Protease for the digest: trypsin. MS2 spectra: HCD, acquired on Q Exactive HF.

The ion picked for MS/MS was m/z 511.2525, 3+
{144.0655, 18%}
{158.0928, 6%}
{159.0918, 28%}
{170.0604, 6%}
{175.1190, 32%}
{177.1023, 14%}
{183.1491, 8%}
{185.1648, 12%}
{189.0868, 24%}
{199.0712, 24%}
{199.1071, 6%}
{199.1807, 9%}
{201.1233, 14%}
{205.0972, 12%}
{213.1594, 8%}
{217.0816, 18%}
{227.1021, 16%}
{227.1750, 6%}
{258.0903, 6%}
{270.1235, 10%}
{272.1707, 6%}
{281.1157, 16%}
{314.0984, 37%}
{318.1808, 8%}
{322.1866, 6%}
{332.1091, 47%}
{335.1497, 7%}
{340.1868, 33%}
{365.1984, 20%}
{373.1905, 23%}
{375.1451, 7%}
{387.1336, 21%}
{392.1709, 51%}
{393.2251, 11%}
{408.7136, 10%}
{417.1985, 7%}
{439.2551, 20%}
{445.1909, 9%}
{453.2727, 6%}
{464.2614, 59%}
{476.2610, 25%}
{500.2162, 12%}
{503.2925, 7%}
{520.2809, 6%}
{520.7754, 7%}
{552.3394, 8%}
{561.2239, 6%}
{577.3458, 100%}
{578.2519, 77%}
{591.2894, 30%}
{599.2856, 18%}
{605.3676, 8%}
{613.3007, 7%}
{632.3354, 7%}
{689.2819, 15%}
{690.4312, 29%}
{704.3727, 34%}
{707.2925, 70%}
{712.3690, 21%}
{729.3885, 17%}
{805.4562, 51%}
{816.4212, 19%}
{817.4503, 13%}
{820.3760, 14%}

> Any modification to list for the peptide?
The answer is yes: carbamidomethylation on C3 and carbamidomethylation on C11.

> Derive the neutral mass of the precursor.
The value is 1530.736 Da, the product of (m/z − 1.00728) and 3.

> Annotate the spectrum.
y1 +R at 175.1190, y2 +C[+57.0215] at 335.1497, y3 +G at 392.1709, y4 +W at 578.2519, y5 +E at 707.2925, y6 +I at 820.3760, b2 +VL at 213.1594, b3 +C[+57.0215] at 373.1905, b5 +PE at 599.2856, b6 +L at 712.3690, y1-NH3 at 158.0928, y3-NH3 at 375.1451, y4-NH3 at 561.2239, y4-NH3++ at 281.1157, y5-H2O at 689.2819, a2 at 185.1648, int(PEL) at 340.1868, int(C[+57.0215]PE) at 387.1336, int(PELI) at 453.2727, int(LC[+57.0215]PE) at 500.2162, immonium W at 159.0918

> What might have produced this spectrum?
VLC[+57.0215]PELIEWGC[+57.0215]R
Certainty: 99%
Competing matches: none found
Probable co-eluting peptide: DTDILAAFR, charge 2, m/z 511.27; its peaks: b2 at 217.0816, y2 at 322.1866, b3 at 332.1091, y3 at 393.2251, b4 at 445.1909, y4 at 464.2614, y5 at 577.3458, y6 at 690.4312, y7 at 805.4562